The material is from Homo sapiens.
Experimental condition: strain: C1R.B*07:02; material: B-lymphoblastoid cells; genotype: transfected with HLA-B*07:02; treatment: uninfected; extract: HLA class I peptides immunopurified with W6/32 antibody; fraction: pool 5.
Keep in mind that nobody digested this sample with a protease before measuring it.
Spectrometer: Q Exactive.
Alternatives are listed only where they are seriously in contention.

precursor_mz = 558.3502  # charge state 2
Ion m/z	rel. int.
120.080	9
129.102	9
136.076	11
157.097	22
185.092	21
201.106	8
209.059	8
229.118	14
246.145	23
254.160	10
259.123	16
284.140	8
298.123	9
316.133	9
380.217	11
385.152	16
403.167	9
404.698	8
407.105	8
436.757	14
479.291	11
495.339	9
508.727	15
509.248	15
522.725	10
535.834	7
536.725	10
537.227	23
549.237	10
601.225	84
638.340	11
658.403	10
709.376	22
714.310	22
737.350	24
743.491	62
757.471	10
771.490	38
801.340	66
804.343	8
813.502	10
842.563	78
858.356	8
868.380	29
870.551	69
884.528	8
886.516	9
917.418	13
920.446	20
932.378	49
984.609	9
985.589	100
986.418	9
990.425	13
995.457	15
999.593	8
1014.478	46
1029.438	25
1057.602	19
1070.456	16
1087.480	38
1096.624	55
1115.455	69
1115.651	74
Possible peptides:
1. RPKLYIVNL (good, 90%)
Mods: none
Calculated monoisotopic mass: 1114.6863 Da
Precursor error: -0.4 ppm
Intensity explained: 22%
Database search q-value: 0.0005
Protein match: NAD-dependent protein deacetylase sirtuin-7 (SIRT7, Q9NRC8)
Measured neutral mass: 1114.686 Da
Residues whose order the peaks leave open: R1-P2, K3-L4
Peak labels:
136.076  immonium Y
229.118  y2-NH3
246.145  y2
254.160  b2
495.339  b4
658.403  b5
743.491  a6
771.490  b6
842.563  a7
870.551  b7
984.609  b8